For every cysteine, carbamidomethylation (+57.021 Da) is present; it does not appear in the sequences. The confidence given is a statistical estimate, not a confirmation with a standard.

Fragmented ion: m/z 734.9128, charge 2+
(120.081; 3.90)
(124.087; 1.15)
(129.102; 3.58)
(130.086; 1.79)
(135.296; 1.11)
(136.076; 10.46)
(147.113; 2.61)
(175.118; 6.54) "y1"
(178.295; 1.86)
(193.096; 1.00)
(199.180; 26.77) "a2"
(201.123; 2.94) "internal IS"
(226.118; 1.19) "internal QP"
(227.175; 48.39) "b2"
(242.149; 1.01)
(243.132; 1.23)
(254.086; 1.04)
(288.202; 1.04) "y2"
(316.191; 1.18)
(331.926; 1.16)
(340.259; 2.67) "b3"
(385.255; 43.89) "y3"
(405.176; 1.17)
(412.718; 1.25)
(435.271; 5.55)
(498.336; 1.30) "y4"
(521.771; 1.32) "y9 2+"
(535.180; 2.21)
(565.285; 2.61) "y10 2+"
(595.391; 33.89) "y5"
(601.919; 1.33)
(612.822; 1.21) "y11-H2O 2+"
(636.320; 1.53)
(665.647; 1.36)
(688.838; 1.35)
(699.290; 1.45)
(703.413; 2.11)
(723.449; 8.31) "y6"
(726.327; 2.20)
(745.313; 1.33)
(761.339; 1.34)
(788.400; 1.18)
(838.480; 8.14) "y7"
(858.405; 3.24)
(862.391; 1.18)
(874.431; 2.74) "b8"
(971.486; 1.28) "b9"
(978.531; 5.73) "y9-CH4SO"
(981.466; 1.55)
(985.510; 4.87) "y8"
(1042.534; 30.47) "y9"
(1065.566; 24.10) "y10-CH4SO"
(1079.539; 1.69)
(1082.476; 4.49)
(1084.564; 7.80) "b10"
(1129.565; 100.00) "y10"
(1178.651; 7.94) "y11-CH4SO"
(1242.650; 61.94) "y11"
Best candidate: LLISGM(+15.99)DQPLPLR [0.99]
Modifications: oxidation on M6
Source protein: Stimulator of interferon genes protein (Sting1, Q3TBT3)
Protein positions: 362-374
Observed mass: 1467.811 Da
Order taken from the database: none

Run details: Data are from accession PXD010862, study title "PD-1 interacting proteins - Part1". The analysed material came from Mus musculus. The study identifies proteins interacting with the coinhibitory receptor PD-1 in primary mouse CD4+ effector T cells by affinity purification of endogenously Twin-Strep-tagged PD-1 followed by mass spectrometry. Cells from PD-1-OST knock-in mice and from wild-type control mice were left unstimulated or treated with pervanadate for 2, 5 or 15 min, in three independent biological replicates. Short-term expanded CD4+ T cells were lysed in n-dodecyl-β-maltoside buffer. Affinity purification was on Strep-Tactin beads with D-biotin elution, then tryptic digestion. Analysis was on an Orbitrap Fusion Lumos using DDA HCD for the spectral library and SWATH-MS for quantification. Sample conditions: material: CD4+ effector T cells; extract: Strep-Tactin affinity purification of PD-1 complexes. Cleavage enzyme: trypsin. The mass spectrometer was Orbitrap Fusion Lumos. These are deconvoluted peaks, so an ion of higher charge, the precursor included, can appear at its 1+ m/z.